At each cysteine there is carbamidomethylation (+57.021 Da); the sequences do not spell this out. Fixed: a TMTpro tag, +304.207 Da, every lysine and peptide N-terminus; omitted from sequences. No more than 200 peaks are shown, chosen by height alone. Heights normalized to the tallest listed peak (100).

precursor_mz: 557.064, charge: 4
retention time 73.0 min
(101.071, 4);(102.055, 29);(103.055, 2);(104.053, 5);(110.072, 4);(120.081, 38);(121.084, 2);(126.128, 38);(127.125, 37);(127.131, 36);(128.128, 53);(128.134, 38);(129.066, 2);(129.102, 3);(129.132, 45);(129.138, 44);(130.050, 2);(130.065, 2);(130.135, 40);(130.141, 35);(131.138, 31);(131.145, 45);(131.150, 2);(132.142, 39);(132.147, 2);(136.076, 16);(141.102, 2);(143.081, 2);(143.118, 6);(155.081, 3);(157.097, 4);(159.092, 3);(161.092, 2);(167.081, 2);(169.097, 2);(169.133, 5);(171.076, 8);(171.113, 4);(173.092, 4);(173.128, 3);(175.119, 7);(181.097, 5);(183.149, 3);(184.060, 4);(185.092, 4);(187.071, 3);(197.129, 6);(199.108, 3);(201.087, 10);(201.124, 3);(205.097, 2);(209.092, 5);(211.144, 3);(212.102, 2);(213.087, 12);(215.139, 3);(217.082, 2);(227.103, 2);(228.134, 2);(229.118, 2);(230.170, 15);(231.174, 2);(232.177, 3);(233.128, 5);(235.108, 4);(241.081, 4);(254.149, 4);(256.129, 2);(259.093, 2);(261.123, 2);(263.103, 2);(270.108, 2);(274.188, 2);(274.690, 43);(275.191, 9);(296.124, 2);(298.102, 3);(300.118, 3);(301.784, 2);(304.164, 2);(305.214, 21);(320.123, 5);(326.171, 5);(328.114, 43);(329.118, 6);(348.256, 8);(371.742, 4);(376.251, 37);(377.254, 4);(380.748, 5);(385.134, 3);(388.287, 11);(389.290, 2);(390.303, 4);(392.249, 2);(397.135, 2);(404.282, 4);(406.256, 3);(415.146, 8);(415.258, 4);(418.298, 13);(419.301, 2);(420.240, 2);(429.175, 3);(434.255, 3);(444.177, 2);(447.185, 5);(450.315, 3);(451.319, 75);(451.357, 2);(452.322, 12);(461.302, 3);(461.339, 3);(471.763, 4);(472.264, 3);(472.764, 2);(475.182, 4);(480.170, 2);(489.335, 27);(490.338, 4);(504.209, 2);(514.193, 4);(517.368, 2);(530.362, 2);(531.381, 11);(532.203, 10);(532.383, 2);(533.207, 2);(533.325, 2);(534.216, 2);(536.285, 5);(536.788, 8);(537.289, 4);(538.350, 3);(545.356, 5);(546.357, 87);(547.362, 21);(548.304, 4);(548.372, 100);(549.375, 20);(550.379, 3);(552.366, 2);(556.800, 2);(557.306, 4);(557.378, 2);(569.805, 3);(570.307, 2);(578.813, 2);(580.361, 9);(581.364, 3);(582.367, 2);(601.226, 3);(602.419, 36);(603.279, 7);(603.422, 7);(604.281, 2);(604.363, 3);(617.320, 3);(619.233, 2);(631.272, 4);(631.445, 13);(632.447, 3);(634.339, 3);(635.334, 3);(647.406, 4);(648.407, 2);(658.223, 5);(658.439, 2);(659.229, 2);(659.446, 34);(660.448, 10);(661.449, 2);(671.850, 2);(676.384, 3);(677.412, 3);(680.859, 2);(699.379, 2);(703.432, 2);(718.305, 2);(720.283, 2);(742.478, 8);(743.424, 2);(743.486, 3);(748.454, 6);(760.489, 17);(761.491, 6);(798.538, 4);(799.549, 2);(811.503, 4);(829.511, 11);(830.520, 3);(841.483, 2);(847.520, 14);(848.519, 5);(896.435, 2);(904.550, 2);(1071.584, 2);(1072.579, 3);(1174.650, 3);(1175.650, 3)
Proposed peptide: AIGITSPDDFGVAEPK
Estimated probability: 0.98
Modifications: only the fixed ones
Elemental formula: C88[13C]14H163N19[15N]4O31
Theoretical neutral mass: 2224.2236 Da
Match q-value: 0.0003
Order not fixed by the main ion series: P7-F10, G11-V12
Peaks accounted for:
  548.372 y2
  546.357 b3
  451.319 y1
  128.128 tag reporter
  131.145 tag reporter
  129.132 tag reporter
  129.138 tag reporter
  328.114 internal-PDD
  274.690 y2^2
  130.135 tag reporter
  132.142 tag reporter
  128.134 tag reporter
  126.128 tag reporter
  120.081 immonium F
  127.125 tag reporter
  376.251 b1
  127.131 tag reporter
  130.141 tag reporter
  659.446 b4
  131.138 tag reporter
  102.055 immonium E
  489.335 b2
  305.214 whole tag
  547.362 b3 iso1
  549.375 y2 iso1
  760.489 b5
  847.520 b6
  631.445 a4
  452.322 y1 iso1
  213.087 internal-PD
  829.511 b6-H2O
  201.087 internal-AE
  532.203 internal-PDDFG
  660.448 b4 iso1
  275.191 y2^2 iso1
  742.478 b5-H2O
  348.256 a1
  415.146 internal-SPDD
  329.118 internal-PDD iso1
  197.129 internal-IT-H2O
  748.454 y4
  761.491 b5 iso1
  143.118 internal-IG-CO
  848.519 b6 iso1
  209.092 internal-EP-H2O
  320.123 internal-DFG
  490.338 b2 iso1
  173.092 internal-AE-CO
  185.092 internal-SP
  475.182 internal-PDDF
  171.113 internal-IG
  157.097 internal-GV
  631.272 internal-PDDFGV
  377.254 b1 iso1
  235.108 internal-DF-CO
  415.258 y5-H2O^2
  550.379 y2 iso2
  677.412 y3
  300.118 internal-SPD
  129.102 internal-GV-CO
  461.339 a2
  215.139 internal-IT
  632.447 a4 iso1
  743.486 b5-H2O iso1
  199.108 internal-EP-CO
  830.520 b6-H2O iso1
  228.134 internal-GVA
  533.207 internal-PDDFG iso1
  530.362 y2-H2O
  680.859 y10-H2O^2
  227.103 internal-EP
  904.550 y6
  263.103 internal-DF
  167.081 internal-SP-H2O
  304.164 internal-FGV
  121.084 immonium F iso1
  661.449 b4 iso2
  131.150 tag reporter
  132.147 tag reporter
  205.097 internal-FG

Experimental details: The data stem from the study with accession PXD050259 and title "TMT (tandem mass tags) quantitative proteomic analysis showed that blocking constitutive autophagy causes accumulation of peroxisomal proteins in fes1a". The analysed material came from Arabidopsis thaliana. Nine-day-old seedlings were lysed in SDT buffer, digested with trypsin by FASP, and 100 µg peptides per sample were TMT-labelled. The pooled peptides were fractionated and analysed by LC-MS/MS on a Q Exactive HF. Recorded for this sample: material: seedlings; medium: MS solid medium. Protease: trypsin. Spectra from Q Exactive HF, fragmentation method HCD.